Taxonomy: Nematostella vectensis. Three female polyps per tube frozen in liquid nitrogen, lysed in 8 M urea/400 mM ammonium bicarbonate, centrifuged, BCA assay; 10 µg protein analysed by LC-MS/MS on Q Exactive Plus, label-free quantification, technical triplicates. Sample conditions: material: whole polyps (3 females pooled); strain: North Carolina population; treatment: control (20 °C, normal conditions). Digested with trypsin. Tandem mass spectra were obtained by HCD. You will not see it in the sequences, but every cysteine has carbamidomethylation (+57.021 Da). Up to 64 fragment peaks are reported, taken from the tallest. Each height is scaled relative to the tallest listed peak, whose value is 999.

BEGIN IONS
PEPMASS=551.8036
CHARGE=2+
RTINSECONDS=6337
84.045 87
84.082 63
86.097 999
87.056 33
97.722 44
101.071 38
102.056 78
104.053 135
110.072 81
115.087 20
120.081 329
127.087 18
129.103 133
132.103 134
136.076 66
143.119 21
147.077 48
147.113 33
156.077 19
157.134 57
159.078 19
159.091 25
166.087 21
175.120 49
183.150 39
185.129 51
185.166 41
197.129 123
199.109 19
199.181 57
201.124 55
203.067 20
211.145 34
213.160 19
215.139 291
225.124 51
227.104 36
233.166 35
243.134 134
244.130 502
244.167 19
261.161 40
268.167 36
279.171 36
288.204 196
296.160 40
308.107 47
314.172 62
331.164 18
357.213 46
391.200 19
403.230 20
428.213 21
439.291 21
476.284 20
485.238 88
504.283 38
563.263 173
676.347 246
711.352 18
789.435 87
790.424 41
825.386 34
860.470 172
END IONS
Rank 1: ELALLCDLR (99%)
PTMs: only the fixed ones; Calculated mass: 1101.5852 Da; Precursor error: +6.7 ppm; Explained intensity: 50%; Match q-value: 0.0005; From protein: Uncharacterized protein (NEMVEDRAFT_v1g175175, A7SWZ6); Species: Nematostella vectensis; Neutral mass: 1101.593 Da; Termini: one end was not made by the enzyme; Order not shown by the fragments: E1-L2
Fragment assignments: 84.045 Imm-E-18, 86.097 Imm-L/I, 102.056 a1, 157.134 int LA-28, 175.120 y1, 185.129 int LA, 215.139 a2, 225.124 b2-18, 243.134 b2, 288.204 y2, 296.160 b3-18, 314.172 b3, 403.230 y3, 563.263 y4, 676.347 y5, 789.435 y6, 860.470 y7